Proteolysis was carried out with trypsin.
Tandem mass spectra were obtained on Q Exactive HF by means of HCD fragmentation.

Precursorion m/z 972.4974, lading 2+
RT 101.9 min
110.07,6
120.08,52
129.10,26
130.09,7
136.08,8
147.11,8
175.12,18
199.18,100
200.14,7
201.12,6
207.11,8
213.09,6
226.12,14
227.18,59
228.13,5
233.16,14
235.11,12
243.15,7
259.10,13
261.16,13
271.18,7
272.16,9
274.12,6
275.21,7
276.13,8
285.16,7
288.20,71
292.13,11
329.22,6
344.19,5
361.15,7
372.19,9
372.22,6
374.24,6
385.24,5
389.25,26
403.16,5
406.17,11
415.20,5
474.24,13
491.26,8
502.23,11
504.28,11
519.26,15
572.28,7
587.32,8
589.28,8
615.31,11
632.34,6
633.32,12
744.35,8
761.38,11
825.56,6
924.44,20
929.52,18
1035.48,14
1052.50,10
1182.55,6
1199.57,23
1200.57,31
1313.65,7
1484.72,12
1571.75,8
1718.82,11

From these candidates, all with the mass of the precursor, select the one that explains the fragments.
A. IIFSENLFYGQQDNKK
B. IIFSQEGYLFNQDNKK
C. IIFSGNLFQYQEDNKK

It is C, IIFSGNLFQYQEDNKK.

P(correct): 99%
Labelled peaks:
120.08: imm(F)
129.10: y1-H2O
130.09: y1-NH3
136.08: imm(Y)
147.11: y1
199.18: a2
200.14: int(NL-CO)
207.11: int(FS-CO)
227.18: b2
228.13: int(NL)
233.16: int(IF-CO)
235.11: int(FS)
243.15: int(NK)
259.10: int(SGN)
261.16: int(IF)
275.21: y2
276.13: int(FQ)
285.16: int(GNL)
292.13: int(QY)
372.19: int(SGNL)
372.22: y3-NH3
374.24: b3
389.25: y3
406.17: int(FSGN)
504.28: y4
615.31: b6-NH3
632.34: b6
633.32: y5
744.35: y6-NH3
761.38: y6
924.44: y7
1035.48: y8-NH3
1052.50: y8
1182.55: y9-NH3
1199.57: y9
1200.57: y9 M+1